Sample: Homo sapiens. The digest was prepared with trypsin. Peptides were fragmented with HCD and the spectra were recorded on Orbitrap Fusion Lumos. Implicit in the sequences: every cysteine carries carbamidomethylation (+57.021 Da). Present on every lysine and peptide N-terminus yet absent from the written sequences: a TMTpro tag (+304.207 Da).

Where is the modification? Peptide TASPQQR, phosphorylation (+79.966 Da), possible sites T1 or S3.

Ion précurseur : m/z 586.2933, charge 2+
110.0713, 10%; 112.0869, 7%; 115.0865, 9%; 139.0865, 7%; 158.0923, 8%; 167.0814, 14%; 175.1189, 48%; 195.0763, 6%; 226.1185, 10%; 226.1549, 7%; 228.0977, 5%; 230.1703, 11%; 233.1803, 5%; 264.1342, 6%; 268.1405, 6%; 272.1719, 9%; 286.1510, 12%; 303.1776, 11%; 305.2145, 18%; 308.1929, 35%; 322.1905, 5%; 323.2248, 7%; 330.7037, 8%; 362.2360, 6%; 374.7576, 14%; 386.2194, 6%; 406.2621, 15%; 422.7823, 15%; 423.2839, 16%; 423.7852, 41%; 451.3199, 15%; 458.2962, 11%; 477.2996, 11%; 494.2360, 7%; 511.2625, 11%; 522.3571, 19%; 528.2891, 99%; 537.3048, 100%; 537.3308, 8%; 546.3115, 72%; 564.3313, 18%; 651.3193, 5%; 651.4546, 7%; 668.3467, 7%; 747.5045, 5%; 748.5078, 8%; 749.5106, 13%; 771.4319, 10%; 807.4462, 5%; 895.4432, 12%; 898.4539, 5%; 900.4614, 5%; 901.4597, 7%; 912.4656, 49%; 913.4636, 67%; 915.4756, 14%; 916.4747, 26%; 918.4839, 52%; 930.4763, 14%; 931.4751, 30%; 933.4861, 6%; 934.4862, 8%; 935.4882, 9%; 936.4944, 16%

The modification is placed on S3, which gives TAS[+79.9663]PQQR. On the basis of b1+ at 406.2621 and b2+ at 477.2996, the site that fits is S3, not T1.

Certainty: confident, 99%
Annotated peaks: 112.0869 (immonium R-NH3) | 158.0923 (y1-NH3+) | 175.1189 (y1+) | 286.1510 (y2-NH3+) | 303.1776 (y2+) | 305.2145 (intact tag) | 406.2621 (b1+) | 477.2996 (b2+) | 511.2625 (y4-NH3+) | 528.2891 (y4+) | 537.3048 (p-H3PO4++) | 668.3467 (y6-H3PO4+) | 771.4319 (b5-H3PO4+)